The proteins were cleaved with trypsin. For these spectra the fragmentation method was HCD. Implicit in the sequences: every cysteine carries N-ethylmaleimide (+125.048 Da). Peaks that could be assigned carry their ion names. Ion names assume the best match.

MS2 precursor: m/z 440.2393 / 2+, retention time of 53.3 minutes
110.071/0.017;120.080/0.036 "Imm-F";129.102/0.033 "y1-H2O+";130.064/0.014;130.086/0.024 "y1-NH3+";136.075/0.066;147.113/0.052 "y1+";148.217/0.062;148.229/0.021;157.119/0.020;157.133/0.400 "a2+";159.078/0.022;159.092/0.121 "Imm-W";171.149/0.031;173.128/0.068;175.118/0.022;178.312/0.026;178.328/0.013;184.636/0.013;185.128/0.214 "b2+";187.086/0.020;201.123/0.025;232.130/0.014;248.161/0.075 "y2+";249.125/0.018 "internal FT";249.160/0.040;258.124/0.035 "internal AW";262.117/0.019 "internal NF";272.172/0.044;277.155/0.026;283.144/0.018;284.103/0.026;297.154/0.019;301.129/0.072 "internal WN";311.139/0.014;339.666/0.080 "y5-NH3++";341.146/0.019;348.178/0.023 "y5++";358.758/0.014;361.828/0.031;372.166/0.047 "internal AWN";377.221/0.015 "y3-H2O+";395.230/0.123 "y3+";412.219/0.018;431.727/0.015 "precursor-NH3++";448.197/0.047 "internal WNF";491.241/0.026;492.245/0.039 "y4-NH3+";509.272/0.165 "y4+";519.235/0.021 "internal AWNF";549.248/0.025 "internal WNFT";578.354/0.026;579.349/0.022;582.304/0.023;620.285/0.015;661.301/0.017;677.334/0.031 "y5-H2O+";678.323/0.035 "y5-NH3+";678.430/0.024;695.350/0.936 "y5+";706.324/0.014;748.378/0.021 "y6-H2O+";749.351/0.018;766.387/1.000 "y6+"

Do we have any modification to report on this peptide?
No.

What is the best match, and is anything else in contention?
{"IAWNFTK": "very high"}

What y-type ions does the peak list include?
y1, y2, y3, y4, y5 and y6.

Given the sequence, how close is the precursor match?
Using the theoretical m/z of 440.2398, one obtains an error of -1.1 ppm.

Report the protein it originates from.
Trehalase (FGENESH: predicted gene_1.189, A0A0K3C663, Rhodotorula toruloides), residues 750 to 756 (not unique: other genes encoding it, 3).

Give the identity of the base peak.
The signal at m/z 766.387 corresponds to y6+, namely the last 6 residues (AWNFTK), charge 1+.